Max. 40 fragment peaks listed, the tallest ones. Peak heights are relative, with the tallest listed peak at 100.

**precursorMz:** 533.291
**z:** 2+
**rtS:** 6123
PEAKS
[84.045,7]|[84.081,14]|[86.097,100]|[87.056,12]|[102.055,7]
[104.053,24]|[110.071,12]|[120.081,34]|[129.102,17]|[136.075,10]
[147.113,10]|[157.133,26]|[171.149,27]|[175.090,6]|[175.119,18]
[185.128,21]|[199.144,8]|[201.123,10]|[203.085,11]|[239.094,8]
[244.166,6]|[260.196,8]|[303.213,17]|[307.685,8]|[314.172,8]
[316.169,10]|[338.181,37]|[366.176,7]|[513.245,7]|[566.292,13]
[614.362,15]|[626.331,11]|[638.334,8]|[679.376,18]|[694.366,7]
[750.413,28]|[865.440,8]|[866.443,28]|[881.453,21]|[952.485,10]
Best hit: LAMAIIDYR (99%)
Modifications: none
Formula: C48H80N12O13S
Backbone bonds with an ion: 7 of 8
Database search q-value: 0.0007
Peptide ends: one end was not made by the enzyme
Peak identities:
86.097  imm. L/I
338.181  y2
750.413  y6
157.133  a2
104.053  imm. M
881.453  y7
185.128  b2
175.119  y1
679.376  y5
566.292  y4
203.085  AM internal
316.169  b3
952.485  y8
136.075  imm. Y
175.090  AM-CO internal

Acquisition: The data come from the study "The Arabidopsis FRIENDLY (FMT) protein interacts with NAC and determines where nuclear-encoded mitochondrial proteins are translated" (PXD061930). In terms of species, the sample is from Arabidopsis thaliana. Recorded for this sample: material: seedlings; time: 8 days growth, 6 h biotin labelling; medium: liquid medium; extract: streptavidin-purified biotinylated proteins, on-bead trypsin digest. Proteins were cut into peptides with trypsin. Mass spectrometer: Q Exactive Plus.